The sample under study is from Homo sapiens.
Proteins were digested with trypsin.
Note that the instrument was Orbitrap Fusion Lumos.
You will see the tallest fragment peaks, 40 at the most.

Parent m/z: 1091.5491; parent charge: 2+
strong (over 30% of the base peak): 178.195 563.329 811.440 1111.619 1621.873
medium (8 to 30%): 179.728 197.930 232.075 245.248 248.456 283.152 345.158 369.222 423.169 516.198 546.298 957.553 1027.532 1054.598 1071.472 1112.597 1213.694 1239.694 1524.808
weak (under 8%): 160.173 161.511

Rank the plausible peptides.
C[Carbamidomethyl]ALESPPTSQGPPPTVPPPPR (prob. 0.99)

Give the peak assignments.
369.222 y3 | 563.329 y5 | 957.553 y9 | 1054.598 y10 | 1111.619 y11 | 1239.694 y12 | 1524.808 y15 | 1621.873 y16 | 811.440 y16++ | 232.075 b2 | 345.158 b3 | 1071.472 b10 | 546.298 y5-NH3

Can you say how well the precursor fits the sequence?
theoretical_mz=1091.5517; error=-2.4 ppm.

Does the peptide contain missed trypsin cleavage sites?
None.

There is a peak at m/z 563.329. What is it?
The identity of the m/z 563.329 peak is y5: the last 5 residues (PPPPR), charge 1+.

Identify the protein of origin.
Three-prime repair exonuclease 1 (TREX1, Q9NSU2), residues 42 to 62.